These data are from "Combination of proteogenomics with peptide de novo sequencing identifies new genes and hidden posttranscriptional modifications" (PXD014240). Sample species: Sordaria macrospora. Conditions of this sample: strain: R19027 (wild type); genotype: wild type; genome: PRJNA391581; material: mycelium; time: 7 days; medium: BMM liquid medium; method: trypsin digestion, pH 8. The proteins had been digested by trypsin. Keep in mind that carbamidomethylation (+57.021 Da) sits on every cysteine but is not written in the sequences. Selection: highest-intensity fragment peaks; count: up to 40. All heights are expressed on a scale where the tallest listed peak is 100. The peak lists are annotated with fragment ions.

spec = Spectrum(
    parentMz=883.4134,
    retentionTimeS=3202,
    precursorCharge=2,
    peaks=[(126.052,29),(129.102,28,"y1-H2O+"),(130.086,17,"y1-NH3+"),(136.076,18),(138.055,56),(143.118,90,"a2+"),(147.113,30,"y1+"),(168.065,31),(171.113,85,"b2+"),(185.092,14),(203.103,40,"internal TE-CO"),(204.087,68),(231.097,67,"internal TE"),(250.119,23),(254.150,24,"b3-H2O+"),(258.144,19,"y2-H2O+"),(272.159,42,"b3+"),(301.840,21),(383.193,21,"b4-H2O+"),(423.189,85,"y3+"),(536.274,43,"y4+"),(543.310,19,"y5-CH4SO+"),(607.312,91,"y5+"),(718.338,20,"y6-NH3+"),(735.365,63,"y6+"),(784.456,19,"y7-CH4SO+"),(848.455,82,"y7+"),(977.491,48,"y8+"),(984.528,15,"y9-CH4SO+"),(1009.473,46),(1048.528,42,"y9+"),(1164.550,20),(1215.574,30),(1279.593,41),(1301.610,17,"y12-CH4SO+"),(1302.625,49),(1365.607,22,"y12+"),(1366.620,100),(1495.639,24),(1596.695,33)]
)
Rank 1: AVTESDDAELQALM(+15.99)EK
Probability correct: 0.99
Modified residues: oxidation on M14
Formula: C72H120N18O31S
Theoretical neutral mass: 1764.8088 Da
Error: +2.0 ppm
Cleavages seen: 11 of 15
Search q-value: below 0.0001
From protein: Eukaryotic translation initiation factor 2 subunit alpha (SMACR_00938, A0A8S8ZPQ3)
Position in protein: 270-285
Species: Sordaria macrospora
Measured neutral mass: 1764.812 Da
Order not shown by the fragments: A1-V2, S5-D7, M14-E15